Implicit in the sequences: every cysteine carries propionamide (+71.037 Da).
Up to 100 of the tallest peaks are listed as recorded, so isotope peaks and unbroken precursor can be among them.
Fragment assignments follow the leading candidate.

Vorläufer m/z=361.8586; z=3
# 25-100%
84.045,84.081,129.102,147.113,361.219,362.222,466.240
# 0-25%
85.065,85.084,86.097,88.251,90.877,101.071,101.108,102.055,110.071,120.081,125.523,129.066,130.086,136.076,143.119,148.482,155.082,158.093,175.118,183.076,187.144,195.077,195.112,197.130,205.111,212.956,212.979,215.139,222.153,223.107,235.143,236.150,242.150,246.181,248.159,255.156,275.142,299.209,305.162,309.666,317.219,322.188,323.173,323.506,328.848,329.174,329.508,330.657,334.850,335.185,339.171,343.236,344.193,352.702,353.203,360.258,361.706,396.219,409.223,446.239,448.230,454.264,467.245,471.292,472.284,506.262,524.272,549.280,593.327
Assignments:
m/z 84.045: immonium Q-NH3
m/z 84.081: immonium K-NH3
m/z 85.084: immonium K-NH3 iso1
m/z 86.097: immonium L/I
m/z 101.071: immonium Q
m/z 101.108: a1+
m/z 120.081: immonium F
m/z 158.093: y1-NH3+
m/z 175.118: y1+
m/z 205.111: y3++
m/z 236.150: b4++
m/z 305.162: y2-NH3+
m/z 309.666: b5++
m/z 322.188: y2+
m/z 329.174: b6-H2O++
m/z 343.236: b3+
m/z 409.223: y3+
m/z 448.230: y4-H2O+
m/z 454.264: b4-NH3+
m/z 466.240: y4+
m/z 467.245: y4+ iso1
m/z 471.292: b4+
m/z 549.280: y5-CH4SO+
Peptide: KTIQM(+15.99)GSFR [99%]
Formula: C46H78N14O14S; Theoretical neutral mass: 1082.5543 Da; Precursor mass error: -0.3 ppm; Matched intensity: 39%; Observed mass: 1082.554 Da

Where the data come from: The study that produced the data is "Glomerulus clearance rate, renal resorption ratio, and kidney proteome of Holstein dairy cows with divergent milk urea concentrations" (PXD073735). The origin of the sample is Bos taurus. Conditions of this sample: strain: German Holstein; material: kidney cortex and medulla; medium: total mixed ration, 15% crude protein. Cleaved with trypsin. Run on Q Exactive HF.